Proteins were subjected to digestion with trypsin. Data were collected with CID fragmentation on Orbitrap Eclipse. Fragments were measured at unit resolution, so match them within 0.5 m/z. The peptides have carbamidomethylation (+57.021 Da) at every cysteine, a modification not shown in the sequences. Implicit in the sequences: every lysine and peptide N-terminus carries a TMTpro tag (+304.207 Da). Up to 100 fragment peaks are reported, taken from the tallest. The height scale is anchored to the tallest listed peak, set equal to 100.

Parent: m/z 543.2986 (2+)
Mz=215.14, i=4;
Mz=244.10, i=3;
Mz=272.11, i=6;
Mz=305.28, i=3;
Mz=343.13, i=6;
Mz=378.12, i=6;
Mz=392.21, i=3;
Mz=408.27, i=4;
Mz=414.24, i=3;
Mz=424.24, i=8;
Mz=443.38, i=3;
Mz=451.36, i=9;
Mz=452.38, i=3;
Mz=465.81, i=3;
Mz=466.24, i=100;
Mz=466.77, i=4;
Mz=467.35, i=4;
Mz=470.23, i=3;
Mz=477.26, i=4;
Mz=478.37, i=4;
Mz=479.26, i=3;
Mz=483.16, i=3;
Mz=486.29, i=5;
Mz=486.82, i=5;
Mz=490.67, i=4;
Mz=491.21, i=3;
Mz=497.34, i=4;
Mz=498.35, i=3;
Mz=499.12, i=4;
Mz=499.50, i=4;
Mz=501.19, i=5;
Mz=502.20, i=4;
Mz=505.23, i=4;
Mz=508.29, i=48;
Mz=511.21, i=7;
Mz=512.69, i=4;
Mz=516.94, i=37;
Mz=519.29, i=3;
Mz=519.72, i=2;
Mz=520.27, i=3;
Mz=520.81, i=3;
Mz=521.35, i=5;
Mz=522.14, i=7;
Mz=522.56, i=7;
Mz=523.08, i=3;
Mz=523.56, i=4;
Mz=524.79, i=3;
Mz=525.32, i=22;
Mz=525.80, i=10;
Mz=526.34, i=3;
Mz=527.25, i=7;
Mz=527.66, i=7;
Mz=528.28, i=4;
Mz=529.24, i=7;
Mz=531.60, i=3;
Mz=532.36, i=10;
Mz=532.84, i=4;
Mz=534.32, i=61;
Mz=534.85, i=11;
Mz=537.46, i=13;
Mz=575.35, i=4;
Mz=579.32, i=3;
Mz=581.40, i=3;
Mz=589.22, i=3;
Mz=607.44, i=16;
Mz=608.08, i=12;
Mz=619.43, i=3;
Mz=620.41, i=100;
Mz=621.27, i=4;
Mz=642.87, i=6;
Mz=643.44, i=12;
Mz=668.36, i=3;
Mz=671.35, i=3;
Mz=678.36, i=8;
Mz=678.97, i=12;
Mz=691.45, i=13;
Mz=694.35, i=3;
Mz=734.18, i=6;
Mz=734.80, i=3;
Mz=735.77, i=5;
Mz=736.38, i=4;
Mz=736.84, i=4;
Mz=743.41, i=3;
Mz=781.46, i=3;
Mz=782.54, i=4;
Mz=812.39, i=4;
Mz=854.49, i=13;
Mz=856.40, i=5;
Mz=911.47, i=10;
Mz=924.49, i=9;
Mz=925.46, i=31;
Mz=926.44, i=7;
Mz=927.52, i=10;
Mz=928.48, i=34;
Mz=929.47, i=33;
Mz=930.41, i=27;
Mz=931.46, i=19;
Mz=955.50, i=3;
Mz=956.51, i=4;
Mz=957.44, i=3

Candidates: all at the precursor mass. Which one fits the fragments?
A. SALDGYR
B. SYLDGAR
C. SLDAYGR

C, peptide SLDAYGR.

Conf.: probable, 95%
Assigned peaks:
466.24: y4
620.41: b3
534.32: precursor-H2O++
854.49: b5
691.45: b4
911.47: b6
621.27: b3 13C
215.14: y2-NH3
694.35: y6
392.21: b1